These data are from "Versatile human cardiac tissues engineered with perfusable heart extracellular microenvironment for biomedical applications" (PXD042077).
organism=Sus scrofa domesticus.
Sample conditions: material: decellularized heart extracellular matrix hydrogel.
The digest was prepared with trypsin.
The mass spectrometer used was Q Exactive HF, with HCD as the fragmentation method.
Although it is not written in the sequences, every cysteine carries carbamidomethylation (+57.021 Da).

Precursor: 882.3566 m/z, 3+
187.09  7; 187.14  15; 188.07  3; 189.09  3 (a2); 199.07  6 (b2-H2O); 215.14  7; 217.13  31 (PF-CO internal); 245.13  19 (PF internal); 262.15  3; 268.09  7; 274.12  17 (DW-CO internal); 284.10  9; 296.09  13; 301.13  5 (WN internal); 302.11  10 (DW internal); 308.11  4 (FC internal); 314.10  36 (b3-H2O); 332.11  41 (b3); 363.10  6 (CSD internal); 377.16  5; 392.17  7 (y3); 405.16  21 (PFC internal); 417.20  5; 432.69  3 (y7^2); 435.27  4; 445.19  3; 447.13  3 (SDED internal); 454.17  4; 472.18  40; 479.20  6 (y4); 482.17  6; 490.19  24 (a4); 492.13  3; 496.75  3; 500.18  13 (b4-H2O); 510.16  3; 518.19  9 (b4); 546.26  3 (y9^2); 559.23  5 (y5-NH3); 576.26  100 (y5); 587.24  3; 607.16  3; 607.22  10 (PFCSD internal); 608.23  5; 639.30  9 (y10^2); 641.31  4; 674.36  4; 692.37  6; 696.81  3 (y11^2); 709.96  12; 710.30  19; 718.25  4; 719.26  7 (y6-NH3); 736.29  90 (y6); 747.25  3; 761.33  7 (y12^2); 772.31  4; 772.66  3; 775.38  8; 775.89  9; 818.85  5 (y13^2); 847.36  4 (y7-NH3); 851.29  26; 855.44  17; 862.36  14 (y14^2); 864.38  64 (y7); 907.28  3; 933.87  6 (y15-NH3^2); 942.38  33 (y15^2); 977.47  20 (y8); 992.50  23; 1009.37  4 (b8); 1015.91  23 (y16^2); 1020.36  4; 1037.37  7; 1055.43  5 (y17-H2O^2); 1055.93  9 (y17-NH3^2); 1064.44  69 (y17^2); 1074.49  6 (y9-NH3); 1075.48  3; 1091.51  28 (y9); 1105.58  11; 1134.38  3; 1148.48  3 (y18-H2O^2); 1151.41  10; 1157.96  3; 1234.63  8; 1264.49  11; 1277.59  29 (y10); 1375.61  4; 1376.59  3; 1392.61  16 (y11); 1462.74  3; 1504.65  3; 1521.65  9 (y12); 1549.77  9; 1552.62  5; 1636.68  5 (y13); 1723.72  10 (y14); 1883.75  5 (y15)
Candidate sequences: {"ESDWPFCSDEDWNIKCPSGCR": "very high, 99%"}
Mods: only the fixed ones; Elemental formula: C111H157N31O39S3; Theoretical neutral mass: 2644.0417 Da; Measured neutral mass: 2644.048 Da; Residues whose order the peaks leave open: E1-D3, G19-R21